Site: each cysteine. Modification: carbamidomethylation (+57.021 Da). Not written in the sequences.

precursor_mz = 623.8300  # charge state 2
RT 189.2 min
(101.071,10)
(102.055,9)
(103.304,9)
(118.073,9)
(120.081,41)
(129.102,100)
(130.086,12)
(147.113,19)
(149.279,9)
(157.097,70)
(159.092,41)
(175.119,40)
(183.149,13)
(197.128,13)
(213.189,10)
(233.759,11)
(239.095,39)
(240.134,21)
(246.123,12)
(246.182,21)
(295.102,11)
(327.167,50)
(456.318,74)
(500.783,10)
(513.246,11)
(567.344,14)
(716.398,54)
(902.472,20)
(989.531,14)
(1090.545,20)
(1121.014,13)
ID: [+43.0058]-ITSWMEPIVK
Certainty: near certain, 99%
Molecular formula: C57H91N13O16S; Monoisotopic mass: 1245.6427 Da; Precursor error: +2.2 ppm; Organism: Homo sapiens; Order not fixed by the main ion series: M5-E6, P7-I8
Identified fragments: 129.102 (a1) | 456.318 (y4) | 157.097 (b1) | 716.398 (y6) | 327.167 (b3-H2O) | 159.092 (imm. W) | 240.134 (b2-H2O) | 246.182 (y2) | 1090.545 (y9) | 902.472 (y7) | 147.113 (y1) | 989.531 (y8) | 567.344 (y5-H2O) | 130.086 (y1-NH3) | 513.246 (b4-H2O) | 102.055 (imm. E)

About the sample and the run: Taxonomy: Homo sapiens. Sample details: material: prostate tissue, formalin-fixed paraffin-embedded; method: Super-SILAC spike-in standard, SAX fractionation, Q Exactive; extract: whole cell protein extract, FASP digest. Cleaved with trypsin. Fragmentation | HCD.